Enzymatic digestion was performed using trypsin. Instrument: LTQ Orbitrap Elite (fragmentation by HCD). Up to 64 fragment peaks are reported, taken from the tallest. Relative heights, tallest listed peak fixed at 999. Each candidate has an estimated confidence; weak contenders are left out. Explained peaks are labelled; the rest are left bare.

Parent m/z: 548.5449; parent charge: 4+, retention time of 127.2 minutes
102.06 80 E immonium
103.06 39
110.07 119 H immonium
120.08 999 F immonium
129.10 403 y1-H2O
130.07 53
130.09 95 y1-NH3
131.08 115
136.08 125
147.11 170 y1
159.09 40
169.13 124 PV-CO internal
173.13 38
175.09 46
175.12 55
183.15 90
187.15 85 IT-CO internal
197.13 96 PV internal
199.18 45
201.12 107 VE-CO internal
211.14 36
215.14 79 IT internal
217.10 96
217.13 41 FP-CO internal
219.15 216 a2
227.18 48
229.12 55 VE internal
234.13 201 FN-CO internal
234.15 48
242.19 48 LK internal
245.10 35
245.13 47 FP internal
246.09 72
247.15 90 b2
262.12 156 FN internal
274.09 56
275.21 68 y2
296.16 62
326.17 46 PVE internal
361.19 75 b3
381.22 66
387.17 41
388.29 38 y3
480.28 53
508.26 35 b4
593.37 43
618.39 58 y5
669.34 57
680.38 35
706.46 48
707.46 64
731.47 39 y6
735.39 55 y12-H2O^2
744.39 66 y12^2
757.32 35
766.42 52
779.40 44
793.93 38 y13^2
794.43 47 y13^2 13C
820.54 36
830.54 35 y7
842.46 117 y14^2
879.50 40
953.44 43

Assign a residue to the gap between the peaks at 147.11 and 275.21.
Gap 128.10: lysine (K), residue mass 128.09.

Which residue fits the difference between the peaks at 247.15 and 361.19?
The interval measures 114.04 and matches asparagine (N), residue mass 114.04.

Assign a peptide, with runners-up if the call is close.
VFNFPVEFDHEVITELKK [high, 99%]

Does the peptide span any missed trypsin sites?
Yes; the enzyme missed 1, after K17.

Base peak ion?
m/z 120.08 is labelled F immonium, which refers to the immonium ion of phenylalanine.